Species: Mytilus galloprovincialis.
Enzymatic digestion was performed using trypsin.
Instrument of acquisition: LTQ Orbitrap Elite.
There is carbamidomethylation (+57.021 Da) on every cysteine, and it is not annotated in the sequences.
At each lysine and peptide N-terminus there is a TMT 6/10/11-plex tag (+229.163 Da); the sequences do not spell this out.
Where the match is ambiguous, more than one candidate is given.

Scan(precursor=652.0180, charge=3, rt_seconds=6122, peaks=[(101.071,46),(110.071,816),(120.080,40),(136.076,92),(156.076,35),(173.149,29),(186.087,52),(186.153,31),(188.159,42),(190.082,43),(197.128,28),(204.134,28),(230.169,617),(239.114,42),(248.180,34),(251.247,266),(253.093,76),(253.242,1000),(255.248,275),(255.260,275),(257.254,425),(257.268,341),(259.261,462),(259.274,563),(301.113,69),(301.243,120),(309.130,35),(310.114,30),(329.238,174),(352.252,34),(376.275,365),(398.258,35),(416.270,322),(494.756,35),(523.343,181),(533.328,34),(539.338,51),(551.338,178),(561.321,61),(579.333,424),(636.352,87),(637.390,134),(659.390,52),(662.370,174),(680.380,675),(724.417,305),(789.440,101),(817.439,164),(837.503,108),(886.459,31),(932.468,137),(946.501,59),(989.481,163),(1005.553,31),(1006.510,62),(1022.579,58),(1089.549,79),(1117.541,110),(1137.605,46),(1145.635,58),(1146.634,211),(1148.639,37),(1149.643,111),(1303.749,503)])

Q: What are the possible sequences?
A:
1) VSYTHN[Deamidated]GQLSNFK [very strong, 99%]

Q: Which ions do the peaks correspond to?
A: Q immonium 101.071; H immonium 110.071; F immonium 120.080; Y immonium 136.076; int. GQ 186.087; whole tag 230.169; int. TH 239.114; int. HN[Deamidated] 253.093; int. N[Deamidated]GQ 301.113; a1 301.243; int. HN[Deamidated]G 310.114; b1 329.238; y1 376.275; b2-H2O 398.258; b2 416.270; y2 523.343; a3 551.338; b3-H2O 561.321; b3 579.333; y3 637.390; b4-H2O 662.370; b4 680.380; y4 724.417; a5 789.440; b5 817.439; y5 837.503; b6 932.468; b7 989.481; y7-NH3 1005.553; y7 1022.579; a8 1089.549; b8 1117.541; y8 1137.605